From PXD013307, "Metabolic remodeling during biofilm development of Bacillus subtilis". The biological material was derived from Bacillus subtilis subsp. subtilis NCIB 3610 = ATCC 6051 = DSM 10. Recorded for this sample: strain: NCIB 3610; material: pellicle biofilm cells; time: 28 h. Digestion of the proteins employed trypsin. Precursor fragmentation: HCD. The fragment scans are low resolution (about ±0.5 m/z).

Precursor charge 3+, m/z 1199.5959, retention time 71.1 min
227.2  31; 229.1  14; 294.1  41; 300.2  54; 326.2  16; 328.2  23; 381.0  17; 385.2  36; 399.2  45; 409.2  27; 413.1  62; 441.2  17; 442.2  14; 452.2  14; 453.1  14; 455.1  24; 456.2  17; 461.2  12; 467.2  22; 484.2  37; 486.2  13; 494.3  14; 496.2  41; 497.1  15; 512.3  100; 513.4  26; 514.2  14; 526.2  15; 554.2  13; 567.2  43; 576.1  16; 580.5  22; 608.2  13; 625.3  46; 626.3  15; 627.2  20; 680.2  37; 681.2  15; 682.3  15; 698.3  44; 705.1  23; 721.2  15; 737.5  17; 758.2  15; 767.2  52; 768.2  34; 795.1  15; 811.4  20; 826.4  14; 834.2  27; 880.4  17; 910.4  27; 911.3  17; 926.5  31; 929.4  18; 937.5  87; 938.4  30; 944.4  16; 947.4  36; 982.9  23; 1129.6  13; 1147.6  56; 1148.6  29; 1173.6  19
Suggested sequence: LLIDSFEEPEVEGGILDVGC(cam)GYGPIGLSLASDFK
Match probability: 0.90
Modified residues: carbamidomethylation on C20
Elemental formula: C162H250N36O54S
Calculated mass: 3595.7644 Da
Matched intensity: 39%
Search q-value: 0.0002
Protein match: Uncharacterized protein YbxB (ybxB, P37872)
Organism: Bacillus subtilis
Observed mass: 3595.766 Da
Interpreted peaks: 227.2: b2, 294.1: y2, 409.2: y3, 455.1: b4, 496.2: y4, 497.1: y4 13C, 567.2: y5, 680.2: y6, 681.2: y6 13C, 767.2: y7, 768.2: y7 13C, 880.4: y8, 929.4: b8-H2O or b17 2+, 937.5: y9, 938.4: y9 13C, 947.4: b8, 1129.6: y11-H2O, 1147.6: y11, 1148.6: y11 13C, 1173.6: b10